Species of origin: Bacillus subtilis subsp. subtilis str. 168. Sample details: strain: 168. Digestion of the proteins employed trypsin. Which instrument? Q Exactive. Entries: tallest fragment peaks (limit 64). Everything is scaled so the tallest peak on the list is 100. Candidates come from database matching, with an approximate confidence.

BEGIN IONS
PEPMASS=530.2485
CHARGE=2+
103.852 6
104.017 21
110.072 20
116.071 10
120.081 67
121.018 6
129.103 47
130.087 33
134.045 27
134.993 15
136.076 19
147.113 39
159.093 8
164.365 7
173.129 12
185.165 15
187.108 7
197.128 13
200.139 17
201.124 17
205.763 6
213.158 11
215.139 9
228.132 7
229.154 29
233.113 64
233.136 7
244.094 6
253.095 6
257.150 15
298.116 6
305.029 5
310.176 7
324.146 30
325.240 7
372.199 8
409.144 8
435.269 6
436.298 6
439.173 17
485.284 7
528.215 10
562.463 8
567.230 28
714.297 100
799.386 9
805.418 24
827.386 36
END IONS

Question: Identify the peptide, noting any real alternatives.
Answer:
* WHDQFIVD (0.99)

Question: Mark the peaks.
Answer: H immonium 110.07 | F immonium 120.08 | y1 134.05 | W immonium 159.09 | IV-CO internal 185.17 | IV internal 213.16 | y2 233.11 | DQ internal 244.09 | HD internal 253.10 | b2 324.15 | b3 439.17 | b4 567.23 | b5 714.30 | a6 799.39 | b6 827.39

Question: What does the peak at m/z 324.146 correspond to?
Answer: Assignment for m/z 324.146: b2, i.e. the first 2 residues (WH), charge 1+.

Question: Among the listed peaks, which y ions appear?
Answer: y1 and y2.